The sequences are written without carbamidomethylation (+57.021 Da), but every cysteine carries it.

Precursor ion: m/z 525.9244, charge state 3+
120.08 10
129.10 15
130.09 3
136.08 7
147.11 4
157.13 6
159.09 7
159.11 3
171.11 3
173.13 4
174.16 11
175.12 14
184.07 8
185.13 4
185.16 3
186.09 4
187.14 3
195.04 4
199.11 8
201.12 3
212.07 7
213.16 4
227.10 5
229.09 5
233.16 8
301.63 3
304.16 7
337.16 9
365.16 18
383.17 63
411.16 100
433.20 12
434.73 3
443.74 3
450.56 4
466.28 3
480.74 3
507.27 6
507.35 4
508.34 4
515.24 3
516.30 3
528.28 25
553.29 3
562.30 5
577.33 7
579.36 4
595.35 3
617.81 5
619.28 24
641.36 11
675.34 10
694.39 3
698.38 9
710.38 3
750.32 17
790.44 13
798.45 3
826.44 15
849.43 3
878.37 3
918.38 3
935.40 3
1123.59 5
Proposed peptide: RLEEIGQMWEER - firm, 99%
Modifications: none
Matched intensity: 27%
Bonds covered: 8 of 11
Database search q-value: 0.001
Protein's organism: Candida albicans
Residues whose order the peaks leave open: R1-E4
Assignments:
159.09 imm. W
175.12 y1
301.63 y4-17^2
304.16 y2
433.20 y3
528.28 b4
619.28 y4
641.36 b5
698.38 b6
750.32 y5
798.45 a7
826.44 b7
878.37 y6
918.38 y7-17
935.40 y7

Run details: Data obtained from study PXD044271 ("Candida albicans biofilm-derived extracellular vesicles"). The specimen is from Candida albicans. Proteomic identification of proteins carried by extracellular vesicles isolated from 48-h biofilms of Candida albicans, used to study the vesicles' roles in caspofungin tolerance, biofilm detachment and proteolytic activity. The deposited run covers vesicles from strain SC5314. The sample: strain: SC5314; material: biofilm-derived extracellular vesicles; medium: RPMI 1640 with HEPES; time: 48 h biofilm growth. The enzyme used for digestion was trypsin. Data acquired on Q Exactive HF.